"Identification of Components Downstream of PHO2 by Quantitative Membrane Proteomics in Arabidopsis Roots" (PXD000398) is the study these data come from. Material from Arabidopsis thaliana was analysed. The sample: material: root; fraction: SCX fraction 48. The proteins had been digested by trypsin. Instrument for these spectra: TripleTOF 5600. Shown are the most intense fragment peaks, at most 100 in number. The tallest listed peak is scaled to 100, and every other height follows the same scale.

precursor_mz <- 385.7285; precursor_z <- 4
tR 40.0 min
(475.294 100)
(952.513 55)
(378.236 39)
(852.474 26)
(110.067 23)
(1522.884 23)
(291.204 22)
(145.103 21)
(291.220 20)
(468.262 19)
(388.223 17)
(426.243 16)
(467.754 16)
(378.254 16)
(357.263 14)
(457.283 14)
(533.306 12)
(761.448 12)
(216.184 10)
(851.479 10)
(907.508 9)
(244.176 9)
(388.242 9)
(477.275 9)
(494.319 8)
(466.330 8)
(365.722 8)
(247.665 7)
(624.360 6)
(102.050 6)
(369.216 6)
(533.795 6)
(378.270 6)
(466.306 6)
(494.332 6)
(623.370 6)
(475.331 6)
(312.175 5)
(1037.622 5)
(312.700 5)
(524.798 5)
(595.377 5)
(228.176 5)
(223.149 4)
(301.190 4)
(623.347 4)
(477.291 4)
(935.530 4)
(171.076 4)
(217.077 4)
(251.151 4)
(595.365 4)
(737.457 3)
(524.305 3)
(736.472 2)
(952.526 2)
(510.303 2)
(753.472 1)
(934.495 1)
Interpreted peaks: 291.22: y1 +K(+144.10), 475.29: y3 +PS, 244.18: b1 +(+144.10)-V, 357.26: b2 +L, 494.32: b3 +H, 247.67: b3^2, 623.37: b4 +E, 851.48: b6 +LD, 426.24: b6^2, 952.53: b7 +T, 533.31: b8^2 +L, 457.28: y3-H2O, 934.50: b7-H2O, 467.75: b7-H2O^2, 524.31: b8-H2O^2, 216.18: a1, 466.33: a3
Suggested sequence: (+144.10)-VLHELDTLPSK(+144.10)
How sure: 0.99
Modified residues: an iTRAQ 4-plex tag on the N-terminus and an iTRAQ 4-plex tag on K11; Mass error: -4.1 ppm; Explained intensity: 38%; Backbone bonds with an ion: 8 of 10; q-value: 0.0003; Residues the ladder does not order: L5-D6, P9-S10